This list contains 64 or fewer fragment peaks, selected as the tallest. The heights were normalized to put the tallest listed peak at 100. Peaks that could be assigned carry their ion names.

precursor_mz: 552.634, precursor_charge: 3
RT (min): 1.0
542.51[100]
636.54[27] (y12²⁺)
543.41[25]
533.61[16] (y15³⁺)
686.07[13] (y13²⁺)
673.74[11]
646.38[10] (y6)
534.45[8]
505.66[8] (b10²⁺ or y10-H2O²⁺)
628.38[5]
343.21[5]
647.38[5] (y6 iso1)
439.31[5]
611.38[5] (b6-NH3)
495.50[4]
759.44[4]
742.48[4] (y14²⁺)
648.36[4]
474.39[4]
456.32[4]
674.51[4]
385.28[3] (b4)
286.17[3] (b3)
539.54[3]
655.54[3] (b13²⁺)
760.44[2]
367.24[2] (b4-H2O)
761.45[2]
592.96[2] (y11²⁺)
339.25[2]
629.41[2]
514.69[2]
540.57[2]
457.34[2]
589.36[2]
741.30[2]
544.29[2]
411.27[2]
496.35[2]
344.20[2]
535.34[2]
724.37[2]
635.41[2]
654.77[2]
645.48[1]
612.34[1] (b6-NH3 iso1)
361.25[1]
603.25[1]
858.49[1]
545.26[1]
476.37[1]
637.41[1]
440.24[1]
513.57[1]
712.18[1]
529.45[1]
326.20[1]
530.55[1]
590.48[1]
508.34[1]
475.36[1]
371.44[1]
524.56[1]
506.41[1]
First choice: GDLVSRPIGDVLSEAK
Estimated confidence: almost certain, 99%
Modified residues: none | Monoisotopic mass: 1654.8890 Da | Intensity explained: 29% | Bonds covered: 7 of 15 | Observed mass: 1654.880 Da | Residues whose order the peaks leave open: R6-D10, V11-S13, E14-K16

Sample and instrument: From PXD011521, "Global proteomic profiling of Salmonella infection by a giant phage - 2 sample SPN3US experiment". Proteolysis was carried out with trypsin. The measurements were made on LTQ Orbitrap Velos. Low-resolution MS/MS; allow 0.5 m/z on fragment masses.